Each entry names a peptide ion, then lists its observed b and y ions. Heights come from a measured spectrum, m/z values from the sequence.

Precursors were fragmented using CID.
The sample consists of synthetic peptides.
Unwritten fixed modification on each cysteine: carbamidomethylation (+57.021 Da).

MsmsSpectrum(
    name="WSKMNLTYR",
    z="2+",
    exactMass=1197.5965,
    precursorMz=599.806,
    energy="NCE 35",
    masses=np.array([175.119, 274.119, 338.182, 399.202, 402.214, 439.230, 463.250, 506.766, 512.750, 533.254, 552.314, 647.297, 666.357, 760.381, 797.397, 861.429, 925.492, 1012.524, 1024.492]),
    heights=np.array([2, 5, 7, 3, 5, 17, 88, 39, 4, 16, 14, 3, 51, 5, 100, 2, 25, 14, 6]),
    label=["y(1)+", "b(2)+", "y(2)+", "y(6)++", "b(3)+", "y(3)+", "y(7)++", "y(8)++", "b(8)++", "b(4)+", "y(4)+", "b(5)+", "y(5)+", "b(6)+", "y(6)+", "b(7)+", "y(7)+", "y(8)+", "b(8)+"]
)

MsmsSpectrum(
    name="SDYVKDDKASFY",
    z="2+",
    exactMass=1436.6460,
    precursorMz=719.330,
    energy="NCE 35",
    masses=np.array([329.150, 366.130, 412.177, 416.182, 465.198, 476.225, 487.219, 511.743, 536.769, 555.259, 593.293, 615.314, 618.301, 628.793, 675.814, 708.320, 730.341, 823.347, 845.368, 951.442, 973.463, 1022.479, 1072.531, 1109.511, 1235.594, 1256.579]),
    heights=np.array([24, 64, 1, 4, 23, 1, 17, 3, 9, 6, 4, 46, 100, 21, 5, 14, 15, 19, 51, 16, 81, 21, 19, 26, 3, 4]),
    label=["y(2)+", "b(3)+", "b(7)++", "y(3)+", "b(4)+", "b(8)++", "y(4)+", "b(9)++", "y(9)++", "b(10)++", "b(5)+", "y(5)+", "y(10)++", "b(11)++", "y(11)++", "b(6)+", "y(6)+", "b(7)+", "y(7)+", "b(8)+", "y(8)+", "b(9)+", "y(9)+", "b(10)+", "y(10)+", "b(11)+"]
)

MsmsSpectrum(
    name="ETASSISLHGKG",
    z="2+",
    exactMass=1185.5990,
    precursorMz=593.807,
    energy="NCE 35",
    masses=np.array([204.134, 231.098, 261.156, 302.135, 356.211, 389.167, 398.215, 399.727, 443.243, 463.733, 476.199, 478.762, 492.243, 511.299, 529.285, 556.291, 598.331, 676.315, 711.415, 789.399, 798.447, 885.479, 926.458, 956.516, 983.479]),
    heights=np.array([5, 6, 31, 4, 2, 5, 47, 14, 41, 6, 6, 57, 5, 24, 44, 100, 24, 4, 38, 12, 47, 53, 34, 36, 6]),
    label=["y(2)+", "b(2)+", "y(3)+", "b(3)+", "y(7)++", "b(4)+", "y(4)+", "y(8)++", "y(9)++", "b(9)++", "b(5)+", "y(10)++", "b(10)++", "y(5)+", "y(11)++", "b(11)++", "y(6)+", "b(7)+", "y(7)+", "b(8)+", "y(8)+", "y(9)+", "b(9)+", "y(10)+", "b(10)+"]
)

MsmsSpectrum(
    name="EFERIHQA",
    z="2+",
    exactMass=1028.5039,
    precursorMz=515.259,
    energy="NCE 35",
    masses=np.array([218.114, 277.118, 312.682, 338.177, 355.172, 406.161, 406.706, 450.738, 468.257, 470.735, 562.262, 624.358, 675.346, 753.400, 812.405, 900.469]),
    heights=np.array([12, 1, 2, 2, 11, 5, 6, 12, 5, 100, 4, 5, 10, 6, 44, 4]),
    label=["y(2)+", "b(2)+", "y(5)++", "b(5)++", "y(3)+", "b(3)+", "b(6)++", "y(7)++", "y(4)+", "b(7)++", "b(4)+", "y(5)+", "b(5)+", "y(6)+", "b(6)+", "y(7)+"]
)

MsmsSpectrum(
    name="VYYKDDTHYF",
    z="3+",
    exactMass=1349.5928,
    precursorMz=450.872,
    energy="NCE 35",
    masses=np.array([166.086, 263.139, 329.150, 463.206, 511.733, 544.738, 567.256, 593.264, 626.269, 797.310]),
    heights=np.array([3, 12, 5, 2, 4, 100, 2, 4, 56, 2]),
    label=["y(1)+", "b(2)+", "y(2)+", "y(7)++", "b(8)++", "y(8)++", "y(4)+", "b(9)++", "y(9)++", "y(6)+"]
)

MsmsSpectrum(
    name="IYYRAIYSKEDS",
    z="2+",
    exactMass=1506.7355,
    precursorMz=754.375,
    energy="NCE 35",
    masses=np.array([277.155, 478.214, 565.246, 579.819, 596.319, 616.301, 644.340, 667.356, 697.833, 701.854, 728.310, 780.440, 841.394, 912.431, 943.504, 1030.536, 1068.532, 1158.631, 1231.595]),
    heights=np.array([2, 6, 13, 4, 6, 5, 50, 7, 5, 100, 13, 33, 2, 2, 41, 21, 2, 18, 5]),
    label=["b(2)+", "y(4)+", "y(5)+", "b(9)++", "b(4)+", "y(10)++", "b(10)++", "b(5)+", "y(11)++", "b(11)++", "y(6)+", "b(6)+", "y(7)+", "y(8)+", "b(7)+", "b(8)+", "y(9)+", "b(9)+", "y(10)+"]
)

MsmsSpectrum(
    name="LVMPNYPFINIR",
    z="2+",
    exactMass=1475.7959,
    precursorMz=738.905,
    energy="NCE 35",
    masses=np.array([213.160, 344.200, 402.246, 567.309, 632.829, 718.359, 759.451, 922.515, 1036.557, 1075.564, 1133.610, 1264.651, 1302.692]),
    heights=np.array([1, 3, 4, 100, 85, 10, 27, 6, 2, 3, 45, 4, 1]),
    label=["b(2)+", "b(3)+", "y(3)+", "y(9)++", "y(10)++", "b(6)+", "y(6)+", "y(7)+", "y(8)+", "b(9)+", "y(9)+", "y(10)+", "b(11)+"]
)

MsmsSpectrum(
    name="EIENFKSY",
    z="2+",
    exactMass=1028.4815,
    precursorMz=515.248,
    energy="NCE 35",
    masses=np.array([182.081, 243.134, 269.113, 372.177, 381.195, 397.208, 424.711, 450.727, 486.219, 544.277, 633.288, 658.320, 761.383, 787.362, 848.415]),
    heights=np.array([13, 44, 17, 8, 1, 12, 4, 4, 5, 9, 11, 20, 14, 100, 17]),
    label=["y(1)+", "b(2)+", "y(2)+", "b(3)+", "b(6)++", "y(3)+", "b(7)++", "y(7)++", "b(4)+", "y(4)+", "b(5)+", "y(5)+", "b(6)+", "y(6)+", "b(7)+"]
)

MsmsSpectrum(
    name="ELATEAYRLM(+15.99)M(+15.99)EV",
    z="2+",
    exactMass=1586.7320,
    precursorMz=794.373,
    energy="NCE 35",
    masses=np.array([247.129, 314.171, 394.164, 415.219, 522.746, 541.200, 544.261, 587.268, 597.795, 615.298, 637.791, 654.284, 671.312, 673.310, 729.852, 735.834, 778.362, 810.385, 934.463, 973.448, 1044.485, 1047.547, 1173.528, 1194.582, 1274.576, 1341.618, 1345.613]),
    heights=np.array([1, 2, 16, 3, 5, 30, 7, 2, 4, 11, 6, 36, 18, 8, 6, 100, 16, 35, 42, 36, 32, 43, 13, 33, 5, 10, 3]),
    label=["y(2)+", "b(3)+", "y(3)+", "b(4)+", "y(8)++", "y(4)+", "b(5)+", "y(9)++", "b(10)++", "b(6)+", "y(10)++", "y(5)+", "b(11)++", "y(11)++", "y(12)++", "b(12)++", "b(7)+", "y(6)+", "b(8)+", "y(7)+", "y(8)+", "b(9)+", "y(9)+", "b(10)+", "y(10)+", "b(11)+", "y(11)+"]
)

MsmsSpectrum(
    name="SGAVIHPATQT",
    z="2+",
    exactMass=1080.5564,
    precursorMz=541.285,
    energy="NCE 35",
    masses=np.array([216.098, 248.124, 315.166, 327.664, 331.685, 349.172, 367.203, 417.727, 420.209, 428.250, 433.740, 469.259, 481.756, 497.769, 517.262, 565.309, 654.321, 662.362, 733.399, 767.405, 834.447, 866.473, 937.510, 962.505]),
    heights=np.array([26, 9, 49, 1, 5, 6, 1, 6, 3, 36, 5, 13, 100, 13, 40, 45, 58, 3, 22, 94, 32, 23, 3, 24]),
    label=["b(3)+", "y(2)+", "b(4)+", "y(6)++", "b(7)++", "y(3)+", "b(8)++", "b(9)++", "y(4)+", "b(5)+", "y(8)++", "y(9)++", "b(10)++", "y(10)++", "y(5)+", "b(6)+", "y(6)+", "b(7)+", "b(8)+", "y(7)+", "b(9)+", "y(8)+", "y(9)+", "b(10)+"]
)

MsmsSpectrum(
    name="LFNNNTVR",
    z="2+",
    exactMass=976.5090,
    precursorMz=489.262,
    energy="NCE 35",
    masses=np.array([175.119, 261.160, 274.187, 359.186, 375.235, 432.720, 603.321, 704.336, 717.364, 803.405, 864.432]),
    heights=np.array([5, 20, 5, 7, 11, 14, 16, 1, 100, 2, 6]),
    label=["y(1)+", "b(2)+", "y(2)+", "y(6)++", "y(3)+", "y(7)++", "y(5)+", "b(6)+", "y(6)+", "b(7)+", "y(7)+"]
)